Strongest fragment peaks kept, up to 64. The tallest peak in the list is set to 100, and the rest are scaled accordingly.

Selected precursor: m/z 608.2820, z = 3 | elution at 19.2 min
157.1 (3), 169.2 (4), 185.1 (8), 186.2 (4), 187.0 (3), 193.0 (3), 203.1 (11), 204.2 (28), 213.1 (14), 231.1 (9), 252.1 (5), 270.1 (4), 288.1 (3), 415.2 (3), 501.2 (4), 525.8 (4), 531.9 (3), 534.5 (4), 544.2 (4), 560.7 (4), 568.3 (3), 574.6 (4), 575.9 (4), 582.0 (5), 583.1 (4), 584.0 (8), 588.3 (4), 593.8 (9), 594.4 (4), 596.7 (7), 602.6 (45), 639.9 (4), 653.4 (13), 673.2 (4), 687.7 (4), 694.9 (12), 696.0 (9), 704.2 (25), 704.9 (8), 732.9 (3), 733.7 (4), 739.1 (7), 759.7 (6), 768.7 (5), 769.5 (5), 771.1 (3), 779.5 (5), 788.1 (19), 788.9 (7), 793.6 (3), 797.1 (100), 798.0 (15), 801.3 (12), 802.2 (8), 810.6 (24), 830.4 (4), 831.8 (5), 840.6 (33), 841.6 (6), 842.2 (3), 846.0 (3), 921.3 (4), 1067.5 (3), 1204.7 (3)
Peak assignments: 203.1 a2, 204.2 y2, 213.1 b2-H2O, 231.1 b2, 270.1 b3-H2O, 288.1 b3, 415.2 y8^2, 544.2 y6, 575.9 b10^2, 593.8 y11-H2O^2, 602.6 p-H2O^3, 653.4 y12^2, 694.9 y13-H2O^2, 704.2 y13^2, 768.7 y14^2, 788.1 y15-H2O^2, 797.1 y15^2, 801.3 b15-H2O^2, 810.6 b15^2, 840.6 y16^2, 1067.5 y10, 1204.7 y11
Top candidate: (ac)-TSGETTHTHREPAGDGK - 80%; none of these - 20%

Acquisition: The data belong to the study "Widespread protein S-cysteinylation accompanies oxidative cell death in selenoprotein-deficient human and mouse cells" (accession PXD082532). Species listed for the study: Homo sapiens and Mus musculus. The study asks whether disrupting selenocysteine metabolism upstream of GPX4 drives oxidative cell death, measuring protein S-cysteinylation. PSTK-knockout human HT-1080 cells and Txnrd1-knockout mouse Pfa1 cells were treated with or without buthionine sulfoximine to deplete glutathione, in the presence of liproxstatin-1, and cysteinylated, NEM-capped and unmodified cysteines were quantified in the same run. In situ TCA precipitation, lysis with NEM thiol blocking, acetone re-precipitation, in-gel trypsin digestion; C18 nanoLC 130-min gradient, Orbitrap Fusion Lumos with FAIMS (-40/-55/-70 V), DDA with HCD and ion-trap MS2. Conditions of this sample: extract: in-gel tryptic digest. Proteins were proteolysed with trypsin. Instrument: Orbitrap Fusion Lumos (fragmentation by HCD). Fragments were measured at unit resolution, so match them within 0.5 m/z.